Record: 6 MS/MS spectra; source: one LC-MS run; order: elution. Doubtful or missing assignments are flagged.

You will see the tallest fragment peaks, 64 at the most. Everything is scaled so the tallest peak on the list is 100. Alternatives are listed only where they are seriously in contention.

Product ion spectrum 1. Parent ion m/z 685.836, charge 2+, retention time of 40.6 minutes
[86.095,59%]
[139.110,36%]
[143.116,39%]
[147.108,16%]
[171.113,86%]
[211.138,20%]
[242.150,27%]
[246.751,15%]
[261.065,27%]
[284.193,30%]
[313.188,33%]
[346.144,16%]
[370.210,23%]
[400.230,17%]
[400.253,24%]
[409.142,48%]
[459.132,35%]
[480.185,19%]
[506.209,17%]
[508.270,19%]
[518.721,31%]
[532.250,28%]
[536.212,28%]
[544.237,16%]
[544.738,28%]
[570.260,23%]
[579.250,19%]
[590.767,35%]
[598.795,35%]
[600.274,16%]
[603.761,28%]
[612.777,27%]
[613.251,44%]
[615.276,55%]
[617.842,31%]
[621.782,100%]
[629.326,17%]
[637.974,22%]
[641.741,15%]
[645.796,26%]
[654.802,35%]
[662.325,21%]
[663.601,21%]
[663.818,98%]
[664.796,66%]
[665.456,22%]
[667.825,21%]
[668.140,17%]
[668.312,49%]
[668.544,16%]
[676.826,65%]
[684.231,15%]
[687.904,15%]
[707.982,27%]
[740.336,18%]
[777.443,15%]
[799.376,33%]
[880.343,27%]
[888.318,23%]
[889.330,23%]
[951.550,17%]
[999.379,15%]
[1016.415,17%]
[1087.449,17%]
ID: no reliable match

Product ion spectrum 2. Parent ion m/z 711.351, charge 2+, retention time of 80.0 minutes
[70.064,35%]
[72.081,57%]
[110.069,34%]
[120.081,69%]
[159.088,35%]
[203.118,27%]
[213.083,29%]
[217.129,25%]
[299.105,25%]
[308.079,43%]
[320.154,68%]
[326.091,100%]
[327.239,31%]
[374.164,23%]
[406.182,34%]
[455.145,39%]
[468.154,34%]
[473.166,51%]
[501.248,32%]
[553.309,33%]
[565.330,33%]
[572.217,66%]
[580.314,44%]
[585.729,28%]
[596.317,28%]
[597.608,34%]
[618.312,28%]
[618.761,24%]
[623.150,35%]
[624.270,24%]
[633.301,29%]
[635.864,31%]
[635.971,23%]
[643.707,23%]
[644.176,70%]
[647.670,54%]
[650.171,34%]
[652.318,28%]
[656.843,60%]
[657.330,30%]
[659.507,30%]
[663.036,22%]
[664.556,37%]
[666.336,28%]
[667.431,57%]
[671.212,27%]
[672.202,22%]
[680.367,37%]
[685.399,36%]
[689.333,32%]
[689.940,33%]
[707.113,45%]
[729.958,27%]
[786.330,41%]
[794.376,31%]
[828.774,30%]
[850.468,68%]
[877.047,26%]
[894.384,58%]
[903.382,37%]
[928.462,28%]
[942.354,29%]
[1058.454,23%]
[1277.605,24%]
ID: [+27.9949]-C[+57.0215]HFVGIDIFTGK, probability 0.30
Fragment assignments:
  326.09 b2+
  120.08 Imm-F
  850.47 y8+
  72.08 Imm-V
  473.17 b3+
  308.08 b2-H2O+
  455.15 b3-H2O+
  680.37 y6+
  110.07 Imm-H
  565.33 y5+

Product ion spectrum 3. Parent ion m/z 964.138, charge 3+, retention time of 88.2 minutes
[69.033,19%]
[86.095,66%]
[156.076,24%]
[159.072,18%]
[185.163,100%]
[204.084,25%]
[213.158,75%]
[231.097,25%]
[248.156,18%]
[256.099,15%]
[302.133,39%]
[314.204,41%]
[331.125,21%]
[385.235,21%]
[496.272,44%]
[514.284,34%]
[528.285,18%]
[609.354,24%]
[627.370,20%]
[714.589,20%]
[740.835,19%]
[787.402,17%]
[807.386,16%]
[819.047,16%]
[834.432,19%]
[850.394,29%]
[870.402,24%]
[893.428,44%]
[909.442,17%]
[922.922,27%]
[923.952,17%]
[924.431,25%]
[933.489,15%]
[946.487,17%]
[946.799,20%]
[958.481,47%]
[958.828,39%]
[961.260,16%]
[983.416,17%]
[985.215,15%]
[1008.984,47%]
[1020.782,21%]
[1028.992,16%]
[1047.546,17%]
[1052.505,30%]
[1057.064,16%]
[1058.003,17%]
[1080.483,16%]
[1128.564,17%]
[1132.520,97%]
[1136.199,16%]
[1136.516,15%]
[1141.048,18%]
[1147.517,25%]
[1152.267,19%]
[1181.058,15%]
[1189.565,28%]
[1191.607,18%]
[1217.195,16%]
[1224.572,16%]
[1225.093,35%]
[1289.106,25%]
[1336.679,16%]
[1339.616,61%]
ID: LVTEAIC[+57.0215]SGIFNDLGSGSNVDVC[+57.0215]VITK + a sodium ion in place of a proton (+21.982 Da) (site open), probability 0.90
Fragment assignments:
  185.16 a2+
  1132.52 y21++
  213.16 b2+
  86.10 Imm-L/I
  1339.62 y25++
  1008.98 y19++
  496.27 b5-H2O+
  314.20 b3+
  302.13 int TEA
  514.28 b5+
  1052.51 y20++
  850.39 y16++
  1289.11 y24++
  231.10 int TE
  609.35 b6-H2O+
  627.37 b6+
  834.43 y7+
  1191.61 b11+
  248.16 y2+
  923.95 y17++
  787.40 b7+
  1047.55 y9+
  1224.57 y23++
  933.49 y8+

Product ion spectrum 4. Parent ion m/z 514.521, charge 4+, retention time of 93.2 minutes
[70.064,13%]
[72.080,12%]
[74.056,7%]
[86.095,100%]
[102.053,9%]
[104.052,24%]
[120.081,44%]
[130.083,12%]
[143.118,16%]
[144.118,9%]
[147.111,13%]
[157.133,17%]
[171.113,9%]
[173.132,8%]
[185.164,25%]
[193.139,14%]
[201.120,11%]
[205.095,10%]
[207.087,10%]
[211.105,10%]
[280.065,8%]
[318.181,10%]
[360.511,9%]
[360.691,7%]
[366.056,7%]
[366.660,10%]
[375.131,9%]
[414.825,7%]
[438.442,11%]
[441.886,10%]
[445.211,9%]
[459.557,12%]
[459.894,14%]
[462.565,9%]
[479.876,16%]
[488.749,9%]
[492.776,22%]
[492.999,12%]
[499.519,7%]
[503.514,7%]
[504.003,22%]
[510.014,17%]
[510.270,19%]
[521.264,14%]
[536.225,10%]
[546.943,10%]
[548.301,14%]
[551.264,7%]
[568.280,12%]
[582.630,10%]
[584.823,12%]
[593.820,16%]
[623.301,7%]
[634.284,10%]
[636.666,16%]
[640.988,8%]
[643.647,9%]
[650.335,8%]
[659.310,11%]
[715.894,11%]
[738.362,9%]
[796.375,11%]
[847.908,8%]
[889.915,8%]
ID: FGIVEGLMTTVHSITATQK with a sodium ion in place of a proton (+21.982 Da); the site is not settled, probability 0.90
Fragment assignments:
  86.10 Imm-L/I
  120.08 Imm-F
  104.05 Imm-M
  492.78 y9++
  510.27 precursor-NH3++++
  510.01 precursor-H2O++++
  143.12 int GI-CO
  593.82 y11++
  636.67 y18+++
  548.30 y5+
  147.11 y1+
  568.28 b5+
  72.08 Imm-V
  584.82 y11-H2O++
  715.89 y13++
  318.18 b3+
  205.10 b2+
  546.94 y15+++
  171.11 int GI
  650.34 y12-H2O++

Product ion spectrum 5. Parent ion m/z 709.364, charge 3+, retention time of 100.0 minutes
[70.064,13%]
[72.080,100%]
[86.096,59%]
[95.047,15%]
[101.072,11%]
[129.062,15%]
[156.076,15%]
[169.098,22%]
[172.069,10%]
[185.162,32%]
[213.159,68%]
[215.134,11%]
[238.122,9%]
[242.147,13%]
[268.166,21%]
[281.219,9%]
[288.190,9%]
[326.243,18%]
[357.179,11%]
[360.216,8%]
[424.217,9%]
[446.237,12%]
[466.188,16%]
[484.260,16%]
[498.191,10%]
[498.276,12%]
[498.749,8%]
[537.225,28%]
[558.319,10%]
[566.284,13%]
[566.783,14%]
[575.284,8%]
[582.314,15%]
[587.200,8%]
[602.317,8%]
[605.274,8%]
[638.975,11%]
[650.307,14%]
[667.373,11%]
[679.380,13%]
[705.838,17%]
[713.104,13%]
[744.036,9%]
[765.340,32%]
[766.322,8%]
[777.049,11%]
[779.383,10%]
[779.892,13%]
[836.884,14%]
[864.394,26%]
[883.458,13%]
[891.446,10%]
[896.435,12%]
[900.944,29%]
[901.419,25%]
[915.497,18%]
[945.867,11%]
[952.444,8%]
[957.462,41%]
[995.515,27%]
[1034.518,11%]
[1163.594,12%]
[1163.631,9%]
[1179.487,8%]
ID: unassigned

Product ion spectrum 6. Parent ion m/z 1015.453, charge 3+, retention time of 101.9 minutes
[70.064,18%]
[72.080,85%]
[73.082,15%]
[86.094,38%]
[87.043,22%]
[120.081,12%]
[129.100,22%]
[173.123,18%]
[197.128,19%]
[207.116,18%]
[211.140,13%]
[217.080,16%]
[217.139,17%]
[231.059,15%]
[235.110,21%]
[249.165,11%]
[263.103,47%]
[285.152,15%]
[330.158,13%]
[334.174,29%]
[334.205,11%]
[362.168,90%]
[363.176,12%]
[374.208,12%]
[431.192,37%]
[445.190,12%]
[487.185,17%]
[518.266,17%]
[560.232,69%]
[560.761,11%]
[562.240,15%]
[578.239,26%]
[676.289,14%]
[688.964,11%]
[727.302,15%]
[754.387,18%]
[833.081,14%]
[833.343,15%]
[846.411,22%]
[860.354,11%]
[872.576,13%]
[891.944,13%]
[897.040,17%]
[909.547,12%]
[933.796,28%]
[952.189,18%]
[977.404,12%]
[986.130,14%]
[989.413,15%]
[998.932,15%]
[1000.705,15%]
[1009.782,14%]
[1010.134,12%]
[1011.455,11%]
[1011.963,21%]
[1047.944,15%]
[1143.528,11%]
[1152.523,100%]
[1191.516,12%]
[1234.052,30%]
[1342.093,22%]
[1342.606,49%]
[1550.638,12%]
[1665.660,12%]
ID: [+27.9949]-SFVSEYPIVSIEDPFDQDDWEHYAK, probability 0.20 or S[+27.9949]FVSEYPIVSIEDPFDQDDWEHYAK, probability 0.15
These differ only in where the modification sits.
Fragment assignments under the best match:
  1152.52 y19++
  362.17 b3+
  72.08 Imm-V
  560.23 b5-H2O+
  1342.61 y22++ 13C
  263.10 b2+
  86.09 Imm-L/I
  431.19 b4-H2O+
  1234.05 y20++
  334.17 a3+
  578.24 b5+
  1342.09 y22++
  129.10 y1-H2O+
  235.11 a2+
  70.06 Imm-P
  518.27 y4+
  217.08 int SE
  833.34 y13++
  231.06 int DD
  989.41 y16-NH3++
  727.30 y11++
  1009.78 precursor-NH3+++
  374.21 int YPI
  1550.64 y12+
  1665.66 y13+
  445.19 int SIED
  120.08 Imm-F
  1191.52 y9+
  1143.53 y19-H2O++

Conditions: Taxon: Morus alba. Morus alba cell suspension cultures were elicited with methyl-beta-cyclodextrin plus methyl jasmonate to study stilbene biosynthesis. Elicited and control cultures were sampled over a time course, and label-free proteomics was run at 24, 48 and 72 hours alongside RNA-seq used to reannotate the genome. Experimental condition: material: suspension culture cells; extract: total protein, phenol extraction, tryptic digest; treatment: control (unelicited); time: 24 h. The protein sample was treated with trypsin for digestion. For these measurements the instrument was 6550 iFunnel Q-TOF LC/MS and fragmentation was done by CID.